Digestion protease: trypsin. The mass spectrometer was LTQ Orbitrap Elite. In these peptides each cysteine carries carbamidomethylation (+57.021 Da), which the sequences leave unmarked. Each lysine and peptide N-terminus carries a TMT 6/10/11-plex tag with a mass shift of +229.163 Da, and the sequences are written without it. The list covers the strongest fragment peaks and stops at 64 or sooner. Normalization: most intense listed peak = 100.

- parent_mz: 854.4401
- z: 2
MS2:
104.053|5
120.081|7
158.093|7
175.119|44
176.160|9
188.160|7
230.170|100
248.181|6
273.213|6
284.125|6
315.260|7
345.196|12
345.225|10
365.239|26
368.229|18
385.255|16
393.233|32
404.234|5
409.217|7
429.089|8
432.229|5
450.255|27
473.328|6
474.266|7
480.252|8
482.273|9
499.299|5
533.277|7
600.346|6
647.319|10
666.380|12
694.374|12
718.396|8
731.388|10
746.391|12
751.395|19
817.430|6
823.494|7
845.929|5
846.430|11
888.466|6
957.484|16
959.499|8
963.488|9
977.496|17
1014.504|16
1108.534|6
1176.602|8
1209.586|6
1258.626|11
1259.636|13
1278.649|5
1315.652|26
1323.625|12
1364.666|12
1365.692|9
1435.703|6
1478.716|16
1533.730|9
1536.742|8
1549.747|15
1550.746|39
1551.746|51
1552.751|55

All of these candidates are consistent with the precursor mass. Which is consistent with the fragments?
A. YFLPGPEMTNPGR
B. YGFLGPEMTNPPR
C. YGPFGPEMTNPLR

Which one? C, YGPFGPEMTNPLR. Totals of matched b and y ions: 3 for A, 5 for B and 17 for C.

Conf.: very high, 99%
Interpreted peaks:
104.053 imm. M
120.081 imm. F
158.093 y(1)-NH3
175.119 y(1)
230.170 whole tag
284.125 int(GPE)
365.239 a(1)
368.229 y(3)-NH3
385.255 y(3)
393.233 b(1)
450.255 b(2)
482.273 y(4)-NH3
499.299 y(4)
600.346 y(5)
666.380 a(4)
694.374 b(4)
731.388 y(6)
751.395 b(5)
845.929 precursor-NH3 2+
957.484 y(8)
977.496 b(7)
1014.504 y(9)
1108.534 b(8)
1209.586 b(9)
1258.626 y(11)
1259.636 y(11) iso1
1315.652 y(12)
1323.625 b(10)